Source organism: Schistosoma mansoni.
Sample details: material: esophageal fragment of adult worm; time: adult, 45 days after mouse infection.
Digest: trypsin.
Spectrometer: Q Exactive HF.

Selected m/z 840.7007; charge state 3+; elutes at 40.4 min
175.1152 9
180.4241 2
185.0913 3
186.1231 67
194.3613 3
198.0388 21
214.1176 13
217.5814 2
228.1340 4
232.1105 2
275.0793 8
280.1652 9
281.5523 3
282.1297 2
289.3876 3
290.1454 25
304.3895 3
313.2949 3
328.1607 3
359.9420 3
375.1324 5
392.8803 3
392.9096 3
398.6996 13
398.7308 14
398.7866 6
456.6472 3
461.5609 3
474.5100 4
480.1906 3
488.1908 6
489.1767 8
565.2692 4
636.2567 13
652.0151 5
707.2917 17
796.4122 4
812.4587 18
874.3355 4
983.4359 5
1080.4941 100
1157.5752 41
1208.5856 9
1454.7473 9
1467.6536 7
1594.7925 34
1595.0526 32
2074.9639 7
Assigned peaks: 290.1454 y2+ +DR; 636.2567 y6+; 707.2917 y7+ +A; 983.4359 y9+ +YL; 1080.4941 y10+ +P; 1208.5856 y11+ +K; 1467.6536 y14+ +SGD; 214.1176 b2+ +[+57.0215]-GV; 328.1607 b3+ +N; 488.1908 b4+ +C[+57.0215]; 186.1231 a2+; 275.0793 int(NC[+57.0215]); 375.1324 int(C[+57.0215]VD); 489.1767 int(NC[+57.0215]VD)
Assignment: [+57.0215]-GVNC[+57.0215]VDYSTSGDKPYLASGSDDR - about even, 40%; alternatively something unlisted - about even, 60%
Neutral mass: 2519.080 Da